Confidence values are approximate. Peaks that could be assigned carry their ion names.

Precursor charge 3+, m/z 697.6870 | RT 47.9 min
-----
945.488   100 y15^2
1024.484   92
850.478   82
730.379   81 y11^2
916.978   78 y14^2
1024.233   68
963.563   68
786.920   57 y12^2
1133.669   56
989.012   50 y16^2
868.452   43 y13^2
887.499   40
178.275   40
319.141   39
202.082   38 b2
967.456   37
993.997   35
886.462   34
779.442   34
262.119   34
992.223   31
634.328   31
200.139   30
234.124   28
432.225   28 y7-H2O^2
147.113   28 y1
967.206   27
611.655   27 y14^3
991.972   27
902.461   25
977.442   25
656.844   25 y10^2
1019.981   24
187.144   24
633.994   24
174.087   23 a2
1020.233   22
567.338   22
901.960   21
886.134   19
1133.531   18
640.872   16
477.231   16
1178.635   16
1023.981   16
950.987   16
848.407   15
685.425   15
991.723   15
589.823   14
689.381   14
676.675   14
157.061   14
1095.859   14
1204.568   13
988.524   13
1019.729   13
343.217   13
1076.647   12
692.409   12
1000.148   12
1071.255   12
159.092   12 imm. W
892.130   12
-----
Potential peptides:
1. NSGPYLFFQRQFWSSVK (0.99)
Modifications: none | Elemental formula: C100H139N25O25 | Mass error: +0.8 ppm | Matched intensity: 30% | Neutral mass: 2090.039 Da | Residues whose order the peaks leave open: F8-V16

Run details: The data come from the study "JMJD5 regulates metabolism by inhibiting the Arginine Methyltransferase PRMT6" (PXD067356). Species in the dataset: Homo sapiens and Mus musculus. The enzyme used for digestion was trypsin. Instrument: Orbitrap Fusion Lumos; fragmentation: HCD.